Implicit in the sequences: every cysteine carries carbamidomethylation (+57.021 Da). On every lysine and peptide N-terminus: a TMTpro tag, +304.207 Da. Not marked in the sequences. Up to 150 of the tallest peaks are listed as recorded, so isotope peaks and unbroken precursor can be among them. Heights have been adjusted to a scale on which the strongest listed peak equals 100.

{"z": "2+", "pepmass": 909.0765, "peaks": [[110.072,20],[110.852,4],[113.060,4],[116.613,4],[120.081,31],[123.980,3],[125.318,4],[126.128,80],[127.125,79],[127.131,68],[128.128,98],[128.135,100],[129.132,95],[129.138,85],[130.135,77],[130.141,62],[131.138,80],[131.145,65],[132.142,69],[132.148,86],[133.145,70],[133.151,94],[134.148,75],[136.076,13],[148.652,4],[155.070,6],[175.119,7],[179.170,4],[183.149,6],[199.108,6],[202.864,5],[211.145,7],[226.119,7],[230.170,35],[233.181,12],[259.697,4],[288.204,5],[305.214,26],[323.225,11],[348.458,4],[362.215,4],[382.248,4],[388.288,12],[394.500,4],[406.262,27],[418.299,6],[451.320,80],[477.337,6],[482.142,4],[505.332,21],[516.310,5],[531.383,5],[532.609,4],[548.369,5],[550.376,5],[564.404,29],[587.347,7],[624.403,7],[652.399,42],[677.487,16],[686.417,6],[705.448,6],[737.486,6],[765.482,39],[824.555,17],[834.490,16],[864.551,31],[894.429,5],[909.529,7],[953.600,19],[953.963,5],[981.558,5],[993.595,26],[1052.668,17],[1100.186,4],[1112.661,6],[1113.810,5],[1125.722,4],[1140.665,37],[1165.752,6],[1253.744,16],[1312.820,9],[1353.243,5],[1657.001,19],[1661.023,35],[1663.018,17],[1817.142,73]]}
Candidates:
  TVFIVEFIIK, probability 99%
Formula: C77[13C]14H147N13[15N]4O20
Theoretical neutral mass: 1816.1359 Da
Intensity explained: 83%
Backbone bonds with an ion: 9 of 9
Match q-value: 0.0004
Protein: Histidine-rich glycoprotein (LOC112542593, A0A9F5JE70)
Protein's organism: Python bivittatus
Neutral mass: 1816.138 Da
Order not fixed by the main ion series: none
Peak identities:
reporter ion	128.135
reporter ion	128.128
reporter ion	129.132
reporter ion	133.151
reporter ion	132.148
reporter ion	129.138
reporter ion	126.128
y1	451.320
reporter ion	131.138
reporter ion	127.125
reporter ion	130.135
reporter ion	134.148
p	1817.142
reporter ion	133.145
reporter ion	132.142
reporter ion	127.131
reporter ion	131.145
reporter ion	130.141
b3	652.399
b4	765.482
b7	1140.665
b5	864.551
imm(F)	120.081
y2	564.404
b1	406.262
b6	993.595
intact tag	305.214
b2	505.332
y5	953.600
y4	824.555
y6	1052.668
b8	1253.744
y3	677.487
y8	1312.820
a3	624.403
a7	1112.661
y7	1165.752
a4	737.486
a2	477.337

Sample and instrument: Source organism: Python bivittatus. Sample details: material: heart ventricle tissue; mixed: pooled feeding timepoints (TMT multiplex). The peptides come from proteins digested with trypsin. These spectra were measured on Q Exactive HF-X. Note that fragments of known charge are reported as if singly charged.